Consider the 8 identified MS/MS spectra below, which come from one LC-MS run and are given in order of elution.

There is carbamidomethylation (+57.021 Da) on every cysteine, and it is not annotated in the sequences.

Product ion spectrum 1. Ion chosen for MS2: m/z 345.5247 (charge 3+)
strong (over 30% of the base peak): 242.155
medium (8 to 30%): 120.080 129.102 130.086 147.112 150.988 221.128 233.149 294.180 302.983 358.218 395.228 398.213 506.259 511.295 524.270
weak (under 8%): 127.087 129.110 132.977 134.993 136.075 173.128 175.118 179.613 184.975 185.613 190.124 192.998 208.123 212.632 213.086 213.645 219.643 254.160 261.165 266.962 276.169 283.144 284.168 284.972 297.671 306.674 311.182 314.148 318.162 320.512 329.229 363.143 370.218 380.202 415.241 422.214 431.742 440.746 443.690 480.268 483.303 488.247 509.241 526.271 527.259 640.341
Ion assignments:
* 147.112 = y1 +K
* 294.180 = y2 +F
* 395.228 = y3 +T
* 524.270 = y4 +E
* 440.746 = y7²⁺ +RSI
* 311.182 = b3 +GPR
* 398.213 = b4 +S
* 511.295 = b5 +I
* 640.341 = b6 +E
* 129.102 = y1-H2O
* 130.086 = y1-NH3
* 276.169 = y2-H2O
* 506.259 = y4-H2O
* 431.742 = y7-H2O²⁺
* 480.268 = y8-H2O²⁺
* 380.202 = b4-H2O
* 127.087 = a2
* 370.218 = a4
* 483.303 = a5
* 120.080 = imm(F)
Matches: {"GPRSIETFK": "99%"}
Precursor error: -3.3 ppm
Backbone bonds with an ion: 7 of 8
From protein: Peptidyl-prolyl cis-trans isomerase FKBP7 (FKBP7, Q9Y680)
Organism: Homo sapiens

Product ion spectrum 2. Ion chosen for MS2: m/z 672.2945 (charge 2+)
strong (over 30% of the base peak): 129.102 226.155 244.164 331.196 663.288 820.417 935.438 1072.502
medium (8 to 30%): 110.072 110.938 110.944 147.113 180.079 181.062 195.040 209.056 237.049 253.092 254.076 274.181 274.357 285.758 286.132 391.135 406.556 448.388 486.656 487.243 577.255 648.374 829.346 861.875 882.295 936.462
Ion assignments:
* 147.113 = y1 +K
* 244.164 = y2 +P
* 331.196 = y3 +S
* 648.374 = y6 +GFI
* 820.417 = y8 +GD
* 935.438 = y9 +D
* 1072.502 = y10 +H
* 129.102 = y1-H2O
* 226.155 = y2-H2O
* 254.076 = b2-H2O
* 391.135 = b3-H2O
* 882.295 = b8-H2O
* 663.288 = prec-H2O²⁺
* 253.092 = internal DH
* 110.072 = imm(H)
Matches: {"[Acetyl]-NDHDGDGFISPK": "99%"}
Precursor error: -3.4 ppm
Backbone bonds with an ion: 7 of 11
From protein: Peptidyl-prolyl cis-trans isomerase FKBP7 (FKBP7, Q9Y680)
Organism: Homo sapiens

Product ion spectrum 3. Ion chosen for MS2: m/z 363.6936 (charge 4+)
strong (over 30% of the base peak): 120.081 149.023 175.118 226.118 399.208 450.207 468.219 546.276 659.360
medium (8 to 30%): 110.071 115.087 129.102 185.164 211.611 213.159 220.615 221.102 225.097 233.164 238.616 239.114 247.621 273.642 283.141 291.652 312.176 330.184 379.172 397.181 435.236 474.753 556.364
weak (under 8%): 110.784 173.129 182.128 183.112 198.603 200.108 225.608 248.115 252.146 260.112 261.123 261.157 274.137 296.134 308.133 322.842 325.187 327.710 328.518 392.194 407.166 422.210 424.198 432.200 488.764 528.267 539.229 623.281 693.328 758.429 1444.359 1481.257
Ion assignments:
* 175.118 = y1 +R
* 312.176 = y2 +H
* 399.208 = y3 +S
* 200.108 = y3²⁺
* 546.276 = y4 +F
* 273.642 = y4²⁺
* 659.360 = y5 +L
* 330.184 = y5²⁺
* 758.429 = y6 +V
* 328.518 = y8³⁺ +PQ
* 296.134 = b3 +ASH
* 397.181 = b4 +T
* 468.219 = b5 +A
* 283.141 = b6²⁺ +P
* 693.328 = b7 +Q
* 528.267 = y4-H2O
* 435.236 = y7-NH3²⁺
* 379.172 = b4-H2O
* 450.207 = b5-H2O
* 225.608 = b5-H2O²⁺
* 274.137 = b6-H2O²⁺
* 185.164 = internal VL-CO
* 213.159 = internal VL
* 221.102 = internal HT-H2O
* 225.097 = internal SH
* 226.118 = internal PQ
* 233.164 = internal LF-CO
* 239.114 = internal HT
* 261.157 = internal LF
* 325.187 = internal PQV
* 110.071 = imm(H)
* 120.081 = imm(F)
Matches: {"ASHTAPQVLFSHR as its M+1 isotope": "90%"}
Backbone bonds with an ion: 10 of 12
From protein: Actin-related protein 2/3 complex subunit 2 (ARPC2, O15144)
Organism: Homo sapiens

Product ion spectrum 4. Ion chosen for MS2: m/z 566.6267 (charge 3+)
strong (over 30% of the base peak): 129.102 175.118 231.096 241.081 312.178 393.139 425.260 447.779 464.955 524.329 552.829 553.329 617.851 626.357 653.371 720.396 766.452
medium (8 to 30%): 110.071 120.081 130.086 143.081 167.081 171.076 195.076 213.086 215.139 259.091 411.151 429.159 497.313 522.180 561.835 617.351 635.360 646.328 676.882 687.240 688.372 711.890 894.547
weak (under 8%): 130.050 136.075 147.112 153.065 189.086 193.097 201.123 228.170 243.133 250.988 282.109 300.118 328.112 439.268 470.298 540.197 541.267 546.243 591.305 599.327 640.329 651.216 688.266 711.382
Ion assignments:
* 175.118 = y1 +R
* 312.178 = y2 +H
* 425.260 = y3 +L
* 524.329 = y4 +V
* 653.371 = y5 +E
* 766.452 = y6 +I
* 894.547 = y7 +K
* 447.779 = y7²⁺
* 497.313 = y8²⁺ +V
* 561.835 = y9²⁺ +E
* 626.357 = y10²⁺ +E
* 676.882 = y11²⁺ +T
* 720.396 = y12²⁺ +S
* 259.091 = b2 +EE
* 635.360 = y5-H2O
* 439.268 = y7-NH3²⁺
* 552.829 = y9-H2O²⁺
* 553.329 = y9-NH3²⁺
* 617.351 = y10-H2O²⁺
* 617.851 = y10-NH3²⁺
* 711.382 = y12-H2O²⁺
* 711.890 = y12-NH3²⁺
* 241.081 = b2-H2O
* 328.112 = b3-H2O
* 429.159 = b4-H2O
* 687.240 = b6-H2O
* 231.096 = a2
* 171.076 = internal ST-H2O
* 189.086 = internal ST
* 215.139 = internal IE-CO
* 228.170 = internal VK
* 243.133 = internal IE
* 470.298 = internal EVKI
* 110.071 = imm(H)
Matches: {"EESTEEVKIEVLHR": "99%"}
Precursor error: -2.9 ppm
Backbone bonds with an ion: 12 of 13
From protein: Peptidyl-prolyl cis-trans isomerase FKBP7 (FKBP7, Q9Y680)
Organism: Homo sapiens

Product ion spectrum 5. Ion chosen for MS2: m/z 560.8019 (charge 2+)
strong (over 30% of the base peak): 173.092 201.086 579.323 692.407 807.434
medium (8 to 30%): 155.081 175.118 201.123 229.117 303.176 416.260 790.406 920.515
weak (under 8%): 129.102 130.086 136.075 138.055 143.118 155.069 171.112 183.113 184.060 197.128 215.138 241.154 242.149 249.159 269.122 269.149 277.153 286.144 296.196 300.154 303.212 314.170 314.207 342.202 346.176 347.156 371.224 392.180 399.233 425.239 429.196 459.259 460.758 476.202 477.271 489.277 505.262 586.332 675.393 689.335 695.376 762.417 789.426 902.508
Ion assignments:
* 175.118 = y1 +R
* 303.176 = y2 +Q
* 416.260 = y3 +L
* 579.323 = y4 +Y
* 692.407 = y5 +L
* 807.434 = y6 +N[Deamidated]
* 920.515 = y7 +I
* 460.758 = y7²⁺
* 201.086 = b2 +AE
* 314.170 = b3 +I
* 429.196 = b4 +N[Deamidated]
* 399.233 = y3-NH3
* 790.406 = y6-NH3
* 173.092 = a2
* 201.123 = internal IN[Deamidated]-CO
* 229.117 = internal IN[Deamidated]
* 242.149 = internal LQ
* 249.159 = internal LY-CO
* 277.153 = internal LY
* 342.202 = internal IN[Deamidated]L
* 392.180 = internal N[Deamidated]LY
* 505.262 = internal IN[Deamidated]LY
* 136.075 = imm(Y)
Matches: {"AEIN[Deamidated]LYLQR": "99%"}
Precursor error: -2.8 ppm
Backbone bonds with an ion: 7 of 8
From protein: Peptidyl-prolyl cis-trans isomerase FKBP7 (FKBP7, Q9Y680)
Organism: Homo sapiens

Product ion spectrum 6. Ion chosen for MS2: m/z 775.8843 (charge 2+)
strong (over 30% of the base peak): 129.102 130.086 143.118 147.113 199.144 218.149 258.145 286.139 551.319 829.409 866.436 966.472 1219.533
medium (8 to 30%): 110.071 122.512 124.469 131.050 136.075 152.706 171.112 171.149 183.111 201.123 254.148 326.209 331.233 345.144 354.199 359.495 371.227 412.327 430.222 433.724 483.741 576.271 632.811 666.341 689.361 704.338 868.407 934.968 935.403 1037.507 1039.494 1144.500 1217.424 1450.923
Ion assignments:
* 147.113 = y1 +K
* 218.149 = y2 +A
* 331.233 = y3 +L
* 551.319 = y5 +GY
* 666.341 = y6 +D
* 829.409 = y7 +Y
* 966.472 = y8 +H
* 483.741 = y8²⁺
* 1037.507 = y9 +A
* 576.271 = y10²⁺ +N
* 632.811 = y11²⁺ +L
* 689.361 = y12²⁺ +L
* 286.139 = b3 +GDL
* 1219.533 = b11
* 129.102 = y1-H2O
* 130.086 = y1-NH3
* 201.123 = y2-NH3
* 704.338 = b7-NH3
* 258.145 = a3
* 110.071 = imm(H)
* 136.075 = imm(Y)
Matches: {"GDLLNAHYDGYLAK as its M+1 isotope": "90%"}
Backbone bonds with an ion: 11 of 13
From protein: Peptidyl-prolyl cis-trans isomerase FKBP7 (FKBP7, Q9Y680)
Organism: Homo sapiens

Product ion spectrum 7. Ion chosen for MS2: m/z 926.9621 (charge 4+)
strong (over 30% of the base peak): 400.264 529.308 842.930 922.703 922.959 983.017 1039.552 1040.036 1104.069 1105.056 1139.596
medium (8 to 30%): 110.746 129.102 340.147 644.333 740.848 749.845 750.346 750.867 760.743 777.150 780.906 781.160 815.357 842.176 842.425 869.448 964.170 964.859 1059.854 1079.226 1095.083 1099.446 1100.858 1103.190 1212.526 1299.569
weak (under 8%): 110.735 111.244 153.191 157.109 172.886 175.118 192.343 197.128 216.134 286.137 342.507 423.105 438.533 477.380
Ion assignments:
* 175.118 = y1 +R
* 400.264 = y3 +KP
* 529.308 = y4 +E
* 644.333 = y5 +D
* 869.448 = y13²⁺
* 983.017 = y15²⁺ +NL
* 1039.552 = y16²⁺ +I
* 1104.069 = y17²⁺ +E
* 1139.596 = y18²⁺ +A
* 964.170 = y23³⁺
* 842.176 = y27⁴⁺
* 340.147 = b3 +[Gln->pyro-Glu]-QID
* 1099.446 = b9
* 1212.526 = b10 +L
* 1299.569 = b11 +S
* 749.845 = b13²⁺ +KA
* 157.109 = y1-H2O
* 1095.083 = y17-H2O²⁺
* 740.848 = b13-H2O²⁺
* 197.128 = a2
* 922.703 = prec-NH3⁴⁺
* 216.134 = internal SK
* 750.346 = b13²⁺ iso1
* 842.425 = y27⁴⁺ iso1
* 922.959 = prec-NH3⁴⁺ iso1
Matches: {"[Gln->pyro-Glu]-QIDMDNDRQLSKAEINLYLQREFEKDEKPR": "90%"}
Precursor error: -1.9 ppm
Backbone bonds with an ion: 14 of 29
From protein: Peptidyl-prolyl cis-trans isomerase FKBP7 (FKBP7, Q9Y680)
Organism: Homo sapiens

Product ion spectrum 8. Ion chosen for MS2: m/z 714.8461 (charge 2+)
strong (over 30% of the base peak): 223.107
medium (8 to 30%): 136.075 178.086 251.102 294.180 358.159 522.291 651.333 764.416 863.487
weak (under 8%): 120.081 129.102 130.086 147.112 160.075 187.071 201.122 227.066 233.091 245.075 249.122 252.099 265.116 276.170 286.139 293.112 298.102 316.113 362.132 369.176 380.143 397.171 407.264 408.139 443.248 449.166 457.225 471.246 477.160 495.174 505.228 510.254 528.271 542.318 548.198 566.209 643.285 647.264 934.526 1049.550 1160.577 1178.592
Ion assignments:
* 147.112 = y1 +K
* 294.180 = y2 +F
* 407.264 = y3 +I
* 522.291 = y4 +D
* 651.333 = y5 +E
* 764.416 = y6 +L
* 863.487 = y7 +V
* 934.526 = y8 +A
* 1049.550 = y9 +D
* 1178.592 = y10 +Q[Deamidated]
* 251.102 = b2 +SY
* 380.143 = b3 +Q[Deamidated]
* 495.174 = b4 +D
* 566.209 = b5 +A
* 129.102 = y1-H2O
* 130.086 = y1-NH3
* 276.170 = y2-H2O
* 1160.577 = y10-H2O
* 233.091 = b2-H2O
* 362.132 = b3-H2O
* 477.160 = b4-H2O
* 548.198 = b5-H2O
* 647.264 = b6-H2O
* 223.107 = a2
* 187.071 = internal DA
* 245.075 = internal Q[Deamidated]D
* 265.116 = internal YQ[Deamidated]-CO
* 286.139 = internal DAV
* 293.112 = internal YQ[Deamidated]
* 316.113 = internal Q[Deamidated]DA
* 358.159 = internal LED
* 408.139 = internal YQ[Deamidated]D
* 457.225 = internal VLED
* 471.246 = internal LEDI
* 505.228 = internal EDIF
* 120.081 = imm(F)
* 136.075 = imm(Y)
Matches: {"SYQ[Deamidated]DAVLEDIFK": "99%"}
Precursor error: -3.1 ppm
Backbone bonds with an ion: 10 of 11
From protein: Peptidyl-prolyl cis-trans isomerase FKBP7 (FKBP7, Q9Y680)
Organism: Homo sapiens

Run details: In terms of species, the sample is from Homo sapiens. Proteolysis was carried out with trypsin. The fragments were produced by HCD.